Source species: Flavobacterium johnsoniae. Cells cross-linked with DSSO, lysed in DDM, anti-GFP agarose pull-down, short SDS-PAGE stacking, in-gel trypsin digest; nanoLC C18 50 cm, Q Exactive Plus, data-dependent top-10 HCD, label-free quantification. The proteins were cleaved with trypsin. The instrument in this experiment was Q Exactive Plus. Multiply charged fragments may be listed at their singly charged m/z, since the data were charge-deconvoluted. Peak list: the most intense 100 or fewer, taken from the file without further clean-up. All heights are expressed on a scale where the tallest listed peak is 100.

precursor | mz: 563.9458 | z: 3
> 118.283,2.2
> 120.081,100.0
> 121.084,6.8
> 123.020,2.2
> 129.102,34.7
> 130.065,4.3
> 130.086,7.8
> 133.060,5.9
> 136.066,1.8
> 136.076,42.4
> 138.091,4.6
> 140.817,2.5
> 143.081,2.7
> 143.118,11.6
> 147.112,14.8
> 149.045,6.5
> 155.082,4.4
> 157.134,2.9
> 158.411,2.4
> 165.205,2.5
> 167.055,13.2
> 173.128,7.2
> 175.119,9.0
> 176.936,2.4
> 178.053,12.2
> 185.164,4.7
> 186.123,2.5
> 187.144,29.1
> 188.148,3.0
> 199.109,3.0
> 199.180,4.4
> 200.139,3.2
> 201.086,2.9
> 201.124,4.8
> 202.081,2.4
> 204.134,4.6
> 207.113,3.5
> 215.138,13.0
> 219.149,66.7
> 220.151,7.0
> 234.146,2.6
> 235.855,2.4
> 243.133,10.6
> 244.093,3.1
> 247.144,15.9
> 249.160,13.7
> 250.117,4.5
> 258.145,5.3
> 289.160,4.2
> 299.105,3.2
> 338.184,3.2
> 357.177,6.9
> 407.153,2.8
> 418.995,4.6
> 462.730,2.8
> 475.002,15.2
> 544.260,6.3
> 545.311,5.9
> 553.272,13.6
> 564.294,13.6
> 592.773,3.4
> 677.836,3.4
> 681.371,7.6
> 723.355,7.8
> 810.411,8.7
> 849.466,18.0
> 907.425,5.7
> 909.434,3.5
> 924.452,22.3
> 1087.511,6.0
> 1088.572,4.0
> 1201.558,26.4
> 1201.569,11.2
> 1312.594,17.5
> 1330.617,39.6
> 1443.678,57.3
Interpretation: FVIENYNEKNTYR, 99%
PTMs: none | Elemental formula: C76H112N20O24 | Precursor error: -0.2 ppm | Matched intensity: 56% | Bond coverage: 9 of 12 | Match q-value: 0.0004 | Neutral mass: 1688.816 Da | Order not fixed by the main ion series: F1-V2, I3-E4, N10-T11
Peak identities: 120.081 imm F | 121.084 imm F iso1 | 136.076 imm Y | 175.119 y(1) | 215.138 IE-28 internal | 219.149 a(2) | 220.151 a(2) iso1 | 243.133 IE internal | 244.093 EN internal | 247.144 b(2) | 258.145 EK internal | 338.184 y(2) | 357.177 IEN internal | 407.153 ENY internal | 462.730 y(7)^2 | 544.260 y(8)^2 | 553.272 y(4) | 592.773 y(9)-17^2 | 681.371 y(5) | 810.411 y(6) | 907.425 y(7)-17 | 924.452 y(7) | 1087.511 y(8) | 1201.558 y(9) | 1312.594 y(10)-18 | 1443.678 y(11)